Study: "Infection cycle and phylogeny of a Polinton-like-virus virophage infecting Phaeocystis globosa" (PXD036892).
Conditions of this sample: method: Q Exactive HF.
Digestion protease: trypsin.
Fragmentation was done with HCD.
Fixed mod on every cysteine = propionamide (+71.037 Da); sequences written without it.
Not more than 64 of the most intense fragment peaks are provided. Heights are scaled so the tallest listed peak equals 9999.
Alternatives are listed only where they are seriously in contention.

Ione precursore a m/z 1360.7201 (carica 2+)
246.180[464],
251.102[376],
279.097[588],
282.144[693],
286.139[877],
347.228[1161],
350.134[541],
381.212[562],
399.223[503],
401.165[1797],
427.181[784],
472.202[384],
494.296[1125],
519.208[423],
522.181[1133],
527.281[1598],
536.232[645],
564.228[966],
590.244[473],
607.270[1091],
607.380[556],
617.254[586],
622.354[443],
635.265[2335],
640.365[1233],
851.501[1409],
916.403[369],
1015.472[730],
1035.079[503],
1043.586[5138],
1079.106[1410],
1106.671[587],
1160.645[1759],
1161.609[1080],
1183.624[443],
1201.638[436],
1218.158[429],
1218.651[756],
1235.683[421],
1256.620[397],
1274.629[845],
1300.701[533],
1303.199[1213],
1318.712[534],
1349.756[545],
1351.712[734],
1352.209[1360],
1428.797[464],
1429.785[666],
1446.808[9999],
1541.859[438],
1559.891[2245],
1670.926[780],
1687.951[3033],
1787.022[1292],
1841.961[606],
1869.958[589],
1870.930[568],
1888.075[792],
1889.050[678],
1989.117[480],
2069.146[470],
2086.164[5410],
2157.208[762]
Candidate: DGIDYAPTTVQLPGGERVPFLFTVK - 99%
Mods: none
Chemical formula: C126H194N30O37
Explained intensity: 84%
Cleavages seen: 18 of 24
Protein match: Uncharacterized protein (PANT1444_LOCUS10839, A0A7S0EMT2)
Precursor neutral mass: 2719.426 Da
Annotation:
246.180,y2
251.102,internal DY-CO
279.097,internal DY
286.139,b3
347.228,y3
350.134,internal DYA
399.223,internal PTTV
401.165,b4
494.296,y4
527.281,internal PTTVQ
536.232,a5
564.228,b5
607.270,a6
607.380,y5
617.254,b6-H2O
635.265,b6
640.365,internal PTTVQL
851.501,y7
916.403,b9-H2O
1015.472,b10-H2O
1035.079,y19-NH3²⁺
1043.586,y19²⁺
1079.106,y20²⁺
1106.671,y9
1160.645,y21²⁺
1218.158,y22²⁺
1218.651,y22²⁺ 13C
1256.620,b12-H2O
1274.629,b12
1303.199,y24²⁺
1349.756,y12
1351.712,p-H2O²⁺
1352.209,p-NH3²⁺
1428.797,y13-H2O
1429.785,y13-NH3
1446.808,y13
1559.891,y14
1670.926,y15-NH3
1687.951,y15
1787.022,y16
1888.075,y17
1989.117,y18
2069.146,y19-NH3
2086.164,y19
2157.208,y20